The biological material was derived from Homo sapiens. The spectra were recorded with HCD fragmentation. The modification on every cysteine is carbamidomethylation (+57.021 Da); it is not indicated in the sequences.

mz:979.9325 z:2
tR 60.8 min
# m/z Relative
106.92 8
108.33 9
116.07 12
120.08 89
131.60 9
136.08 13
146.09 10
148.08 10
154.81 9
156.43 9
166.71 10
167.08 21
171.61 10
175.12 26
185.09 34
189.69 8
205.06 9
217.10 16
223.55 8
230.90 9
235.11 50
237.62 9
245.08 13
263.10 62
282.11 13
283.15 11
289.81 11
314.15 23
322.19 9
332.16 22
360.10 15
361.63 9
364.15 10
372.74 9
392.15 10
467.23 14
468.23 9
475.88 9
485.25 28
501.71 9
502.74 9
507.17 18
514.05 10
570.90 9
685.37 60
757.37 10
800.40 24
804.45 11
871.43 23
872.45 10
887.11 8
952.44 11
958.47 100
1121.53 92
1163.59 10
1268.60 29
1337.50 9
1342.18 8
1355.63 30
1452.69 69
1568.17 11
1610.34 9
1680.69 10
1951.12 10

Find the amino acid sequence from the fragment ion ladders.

Precursor m/z = 979.9325, charge = 2+, neutral mass = 1957.850 Da.

y-ion ladder, read starting at the C-terminus, from H2O plus a proton (19.018):
y1 175.12: +156.10 = R
y2 322.19: +147.07 = F
y3 485.25: +163.06 = Y
y5 685.37: +200.12 = a gap consistent with L/I + S, or T + V
y6 800.40: +115.03 = D
y7 871.43: +71.03 = A
y8 958.47: +87.04 = S
y9 1121.53: +163.06 = Y
y10 1268.60: +147.07 = F
y11 1355.63: +87.03 = S
y12 1452.69: +97.06 = P
MH+ minus the last y ion: 506.17 = residues left unassigned

b ions read from the N-terminal end; the starting point is a proton (1.007):
b2 263.10: +262.09 = a gap consistent with D + F, or M + M
b3 392.15: +129.05 = E
b4 507.17: +115.02 = D

The steps fix [gap 262.09]EDPSFYSAD[gap 200.12]YFR, where a mass stands for residues that they leave open.

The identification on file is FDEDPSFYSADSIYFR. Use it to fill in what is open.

- FD: calculated 262.095, observed 262.09
- SI: calculated 200.116, observed 200.12
The peptide's calculated mass is 1957.837 Da.

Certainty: 99%
Peak assignments: 175.12 -> y1, 322.19 -> y2, 485.25 -> y3, 685.37 -> y5, 800.40 -> y6, 871.43 -> y7, 958.47 -> y8, 1121.53 -> y9, 1268.60 -> y10, 1355.63 -> y11, 1452.69 -> y12, 263.10 -> b2, 392.15 -> b3, 507.17 -> b4, 468.23 -> y3-NH3, 235.11 -> a2, 364.15 -> a3, 167.08 -> int PS-H2O, 185.09 -> int PS, 245.08 -> int DE, 314.15 -> int PSF-H2O, 332.16 -> int PSF, 360.10 -> int DED, 120.08 -> immonium F, 136.08 -> immonium Y